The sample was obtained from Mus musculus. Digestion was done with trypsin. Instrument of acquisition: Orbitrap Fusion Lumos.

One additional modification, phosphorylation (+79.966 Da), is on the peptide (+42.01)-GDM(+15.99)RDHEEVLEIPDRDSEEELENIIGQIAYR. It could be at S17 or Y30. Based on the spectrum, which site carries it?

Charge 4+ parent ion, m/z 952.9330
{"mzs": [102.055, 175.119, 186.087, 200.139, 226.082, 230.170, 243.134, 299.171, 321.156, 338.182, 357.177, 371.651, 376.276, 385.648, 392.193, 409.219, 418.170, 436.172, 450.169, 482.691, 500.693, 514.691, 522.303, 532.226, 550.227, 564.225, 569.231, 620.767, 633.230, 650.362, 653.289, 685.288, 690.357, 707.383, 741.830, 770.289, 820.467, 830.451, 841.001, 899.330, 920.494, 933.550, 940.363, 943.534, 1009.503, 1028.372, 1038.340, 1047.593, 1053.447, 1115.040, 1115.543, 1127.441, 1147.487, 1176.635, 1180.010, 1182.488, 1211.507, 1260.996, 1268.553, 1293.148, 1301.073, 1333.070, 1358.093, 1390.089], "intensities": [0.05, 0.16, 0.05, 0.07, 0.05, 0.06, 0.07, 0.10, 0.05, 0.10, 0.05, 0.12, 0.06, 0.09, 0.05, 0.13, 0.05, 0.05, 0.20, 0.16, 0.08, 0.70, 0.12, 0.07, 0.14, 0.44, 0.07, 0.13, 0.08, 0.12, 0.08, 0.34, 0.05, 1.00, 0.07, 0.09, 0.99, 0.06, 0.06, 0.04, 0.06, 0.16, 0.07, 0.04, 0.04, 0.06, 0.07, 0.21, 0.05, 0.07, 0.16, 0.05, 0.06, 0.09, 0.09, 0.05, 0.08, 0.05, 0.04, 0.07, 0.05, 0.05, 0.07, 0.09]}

Fits S17, not Y30: y6+ at 707.383, y7+ at 820.467 and y9+ at 1047.593. Site assignment: S17 ((+42.01)-GDM(+15.99)RDHEEVLEIPDRDS(+79.97)EEELENIIGQIAYR).

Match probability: 99%
Assignments: 175.119 y1+ | 338.182 y2+ | 409.219 y3+ | 522.303 y4+ | 650.362 y5+ | 707.383 y6+ | 820.467 y7+ | 933.550 y8+ | 1047.593 y9+ | 1176.635 y10+ | 633.230 b5+ | 770.289 b6+ | 385.648 b6++ | 899.330 b7+ | 450.169 b7++ | 1028.372 b8+ | 514.691 b8++ | 1127.441 b9+ | 564.225 b9++ | 620.767 b10++ | 685.288 b11++ | 741.830 b12++ | 321.156 y2-NH3+ | 392.193 y3-NH3+ | 690.357 y6-NH3+ | 1115.040 y19-H3PO4++ | 569.231 b5-CH4SO+ | 1211.507 b20-H3PO4++ | 186.087 GQ internal | 243.134 LE internal | 299.171 IGQ internal | 357.177 LEN internal | 102.055 E immonium | 1115.543 y19-H3PO4++ isotope